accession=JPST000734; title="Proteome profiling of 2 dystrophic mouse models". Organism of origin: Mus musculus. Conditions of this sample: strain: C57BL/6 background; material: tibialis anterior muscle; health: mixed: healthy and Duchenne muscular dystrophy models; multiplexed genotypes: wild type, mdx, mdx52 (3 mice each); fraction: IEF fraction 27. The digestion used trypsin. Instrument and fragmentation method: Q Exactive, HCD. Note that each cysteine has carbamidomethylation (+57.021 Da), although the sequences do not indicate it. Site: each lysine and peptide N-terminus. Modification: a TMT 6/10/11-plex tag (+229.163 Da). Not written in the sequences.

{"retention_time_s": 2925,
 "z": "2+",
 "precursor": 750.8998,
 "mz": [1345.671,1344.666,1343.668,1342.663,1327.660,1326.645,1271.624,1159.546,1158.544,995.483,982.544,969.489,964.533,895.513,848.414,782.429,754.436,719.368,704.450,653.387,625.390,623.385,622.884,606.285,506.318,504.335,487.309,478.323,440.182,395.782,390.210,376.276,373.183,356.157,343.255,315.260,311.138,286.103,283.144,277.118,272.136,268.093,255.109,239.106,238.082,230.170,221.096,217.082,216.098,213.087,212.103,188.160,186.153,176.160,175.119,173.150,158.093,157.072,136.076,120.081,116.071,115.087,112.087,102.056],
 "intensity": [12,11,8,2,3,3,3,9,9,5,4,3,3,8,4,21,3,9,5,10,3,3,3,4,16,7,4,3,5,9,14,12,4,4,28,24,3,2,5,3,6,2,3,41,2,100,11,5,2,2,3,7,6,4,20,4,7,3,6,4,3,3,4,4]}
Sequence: IYFEISETNR 99%
Elemental formula: C65[13C]4H106N15[15N]O21; Precursor mass error: +1.8 ppm; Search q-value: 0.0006; From protein: Ryanodine receptor 1 (Ryr1, E9PZQ0); Protein positions: 4196-4205; Residues the ladder does not order: T8-N9
Peak annotations:
102.056,immonium E
112.087,immonium R-NH3
120.081,immonium F
136.076,immonium Y
158.093,y1-NH3
175.119,y1
230.170,intact tag
272.136,y2-NH3
315.260,a1
343.255,b1
373.183,y3-NH3
390.210,y3
440.182,int(YFE)
478.323,a2
506.318,b2
606.285,y5
625.390,a3
653.387,b3
719.368,y6
754.436,a4
782.429,b4
848.414,y7
895.513,b5
964.533,b6-H2O
982.544,b6
995.483,y8
1158.544,y9
1159.546,y9 isotope